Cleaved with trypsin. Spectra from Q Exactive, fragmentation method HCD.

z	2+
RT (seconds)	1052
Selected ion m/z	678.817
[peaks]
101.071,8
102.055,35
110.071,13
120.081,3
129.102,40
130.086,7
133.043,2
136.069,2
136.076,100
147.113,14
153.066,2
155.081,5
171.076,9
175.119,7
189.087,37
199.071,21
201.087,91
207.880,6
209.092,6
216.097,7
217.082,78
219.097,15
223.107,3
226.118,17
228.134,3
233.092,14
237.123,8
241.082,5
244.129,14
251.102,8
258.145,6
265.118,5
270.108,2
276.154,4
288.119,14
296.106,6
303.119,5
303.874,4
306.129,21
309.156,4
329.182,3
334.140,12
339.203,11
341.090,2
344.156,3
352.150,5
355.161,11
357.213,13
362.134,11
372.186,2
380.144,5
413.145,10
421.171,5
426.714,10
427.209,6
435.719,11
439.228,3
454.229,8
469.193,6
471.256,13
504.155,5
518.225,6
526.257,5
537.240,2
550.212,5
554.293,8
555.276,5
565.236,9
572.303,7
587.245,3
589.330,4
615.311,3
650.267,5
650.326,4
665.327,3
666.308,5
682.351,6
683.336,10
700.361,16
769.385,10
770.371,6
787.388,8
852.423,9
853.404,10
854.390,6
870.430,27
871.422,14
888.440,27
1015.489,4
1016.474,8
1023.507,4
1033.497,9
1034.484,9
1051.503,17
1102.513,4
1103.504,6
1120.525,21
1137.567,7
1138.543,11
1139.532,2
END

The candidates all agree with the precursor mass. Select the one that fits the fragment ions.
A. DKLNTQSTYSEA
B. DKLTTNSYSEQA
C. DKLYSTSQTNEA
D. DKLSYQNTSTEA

A - DKLNTQSTYSEA. The b and y ion matches total 13 for A, 3 for B, 4 for C and 4 for D.

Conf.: near certain
Peaks accounted for: y2 = 219.10; y3 = 306.13; y4 = 469.19; b2 = 244.13; b3 = 357.21; b4 = 471.26; b5 = 572.30; b6 = 700.36; b7 = 787.39; b8 = 888.44; b9 = 1051.50; b9++ = 526.26; b10 = 1138.54; y2-H2O = 201.09; y3-H2O = 288.12; b2-H2O = 226.12; b3-H2O = 339.20; b4-NH3 = 454.23; b5-H2O = 554.29; b5-NH3 = 555.28; b6-H2O = 682.35; b6-NH3 = 683.34; b7-H2O = 769.39; b7-NH3 = 770.37; b8-H2O = 870.43; b8-NH3 = 871.42; b8-H2O++ = 435.72; b9-H2O = 1033.50; b9-NH3 = 1034.48; b10-H2O = 1120.53; a9 = 1023.51; internal ST-H2O = 171.08; internal ST = 189.09; internal SE-H2O = 199.07; internal NT = 216.10; internal SE = 217.08; internal YS-CO = 223.11; internal LN = 228.13; internal YS-H2O = 233.09; internal TY-CO = 237.12; internal YS = 251.10; internal TY = 265.12; internal LNT = 329.18; internal STY-H2O = 334.14; internal NTQ = 344.16; internal STY = 352.15; internal YSE-H2O = 362.13; internal YSE = 380.14; imm. Q = 101.07; imm. E = 102.06; imm. Y = 136.08